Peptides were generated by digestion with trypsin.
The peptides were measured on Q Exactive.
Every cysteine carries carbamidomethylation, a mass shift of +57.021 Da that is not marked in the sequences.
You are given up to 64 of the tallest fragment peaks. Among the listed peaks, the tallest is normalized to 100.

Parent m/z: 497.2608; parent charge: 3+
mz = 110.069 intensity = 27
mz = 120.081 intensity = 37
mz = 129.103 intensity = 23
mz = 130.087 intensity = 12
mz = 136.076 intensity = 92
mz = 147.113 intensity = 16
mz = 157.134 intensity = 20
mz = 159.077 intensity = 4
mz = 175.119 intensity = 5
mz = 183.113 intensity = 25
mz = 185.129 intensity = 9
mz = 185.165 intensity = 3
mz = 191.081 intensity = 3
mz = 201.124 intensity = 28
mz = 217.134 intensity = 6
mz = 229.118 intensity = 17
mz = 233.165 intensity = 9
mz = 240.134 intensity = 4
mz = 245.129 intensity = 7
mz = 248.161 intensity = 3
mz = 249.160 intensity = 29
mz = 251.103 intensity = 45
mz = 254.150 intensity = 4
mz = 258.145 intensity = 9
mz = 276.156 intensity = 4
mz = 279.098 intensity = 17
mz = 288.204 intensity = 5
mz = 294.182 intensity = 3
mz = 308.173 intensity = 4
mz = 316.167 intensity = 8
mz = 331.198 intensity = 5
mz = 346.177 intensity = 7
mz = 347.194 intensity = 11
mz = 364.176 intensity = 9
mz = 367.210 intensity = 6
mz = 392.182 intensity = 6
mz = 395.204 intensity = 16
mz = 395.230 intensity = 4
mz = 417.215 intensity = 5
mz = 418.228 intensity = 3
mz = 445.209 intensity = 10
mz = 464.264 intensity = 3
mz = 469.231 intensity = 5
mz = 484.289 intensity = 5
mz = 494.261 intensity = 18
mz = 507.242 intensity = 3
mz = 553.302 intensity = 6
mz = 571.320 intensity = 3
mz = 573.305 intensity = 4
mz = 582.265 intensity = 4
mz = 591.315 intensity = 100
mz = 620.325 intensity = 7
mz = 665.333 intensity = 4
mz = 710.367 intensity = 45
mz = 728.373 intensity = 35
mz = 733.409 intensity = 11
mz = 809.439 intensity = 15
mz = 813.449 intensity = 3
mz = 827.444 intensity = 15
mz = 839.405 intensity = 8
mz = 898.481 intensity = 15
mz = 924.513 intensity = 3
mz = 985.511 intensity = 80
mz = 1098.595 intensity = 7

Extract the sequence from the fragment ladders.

Neutral mass 1488.761 Da (precursor m/z 497.2608, 3+).

y series from the C-terminal end, starting value H2O + H+ (19.018):
y1 147.113: +128.095 = K
y2 276.156: +129.043 = E
y3 347.194: +71.038 = A
y4 494.261: +147.067 = F
y5 591.315: +97.054 = P
y6 728.373: +137.058 = H
y7 827.444: +99.071 = V
y8 898.481: +71.037 = A
y9 985.511: +87.030 = S
y10 1098.595: +113.084 = L/I
Subtracting the last y ion from MH+: 391.17 = unidentified residues

b ladder (N-terminus first), start = proton (1.007):
b2 229.118: +228.111 = a mass that would fit D + L/I, or E + V, or M + P
b3 392.182: +163.064 = Y

From these steps alone: <gap 228.111>YLSAVHPFAEK. L = Leu or Ile.

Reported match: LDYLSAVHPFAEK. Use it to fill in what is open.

228.111: LD, 228.111 by calculation
Its calculated mass is 1488.761 Da, and the precursor gives 1488.761.

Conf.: 0.99
Peak labels:
y1: 147.113
y2: 276.156
y3: 347.194
y4: 494.261
y5: 591.315
y6: 728.373
y7: 827.444
y8: 898.481
y9: 985.511
y10: 1098.595
b2: 229.118
b3: 392.182
y1-H2O: 129.103
y1-NH3: 130.087
y2-H2O: 258.145
y5-H2O: 573.305
y6-H2O: 710.367
y7-H2O: 809.439
a2: 201.124
internal SA: 159.077
internal PF-CO: 217.134
internal PF: 245.129
internal DY-CO: 251.103
internal DY: 279.098
internal AVH: 308.173
internal PFA: 316.167
internal SAVH: 395.204
internal PFAE: 445.209
immonium H: 110.069
immonium F: 120.081
immonium Y: 136.076